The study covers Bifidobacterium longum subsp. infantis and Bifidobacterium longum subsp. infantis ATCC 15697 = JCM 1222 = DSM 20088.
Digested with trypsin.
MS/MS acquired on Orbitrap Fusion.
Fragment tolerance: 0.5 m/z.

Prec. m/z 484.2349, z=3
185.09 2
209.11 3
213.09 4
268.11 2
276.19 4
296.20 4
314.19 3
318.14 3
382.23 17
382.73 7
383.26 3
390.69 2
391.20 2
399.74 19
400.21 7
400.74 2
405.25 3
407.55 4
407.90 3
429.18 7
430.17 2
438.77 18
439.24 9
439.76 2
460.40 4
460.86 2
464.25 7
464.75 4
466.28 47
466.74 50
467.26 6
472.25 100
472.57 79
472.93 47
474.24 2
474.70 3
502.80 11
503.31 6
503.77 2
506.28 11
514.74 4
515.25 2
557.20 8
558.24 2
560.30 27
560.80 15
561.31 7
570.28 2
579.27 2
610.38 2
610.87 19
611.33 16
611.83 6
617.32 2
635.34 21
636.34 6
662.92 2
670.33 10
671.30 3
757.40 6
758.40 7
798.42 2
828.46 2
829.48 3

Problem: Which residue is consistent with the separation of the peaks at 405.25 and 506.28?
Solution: The residue mass of threonine (T) is 101.05, which matches the gap of 101.03.

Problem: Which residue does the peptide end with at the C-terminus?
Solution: Lysine, K.

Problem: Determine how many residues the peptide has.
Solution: Residues: 12.

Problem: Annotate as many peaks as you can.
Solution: [(276.19, "y2 +EK"), (405.25, "y3 +E"), (506.28, "y4 +T"), (635.34, "y5 +E"), (382.23, "y6^2 +K"), (438.77, "y7^2 +L"), (502.80, "y8^2 +Q"), (560.30, "y9^2 +D"), (610.87, "y10^2 +T"), (472.93, "b8^2"), (213.09, "b2-H2O"), (429.18, "b4-H2O"), (557.20, "b5-H2O"), (670.33, "b6-H2O"), (399.74, "b7-H2O^2"), (430.17, "b4-H2O iso1"), (636.34, "y5 iso1")]

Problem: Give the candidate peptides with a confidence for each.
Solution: ETTDQLKETEEK
Conf.: 99%
Other candidates: none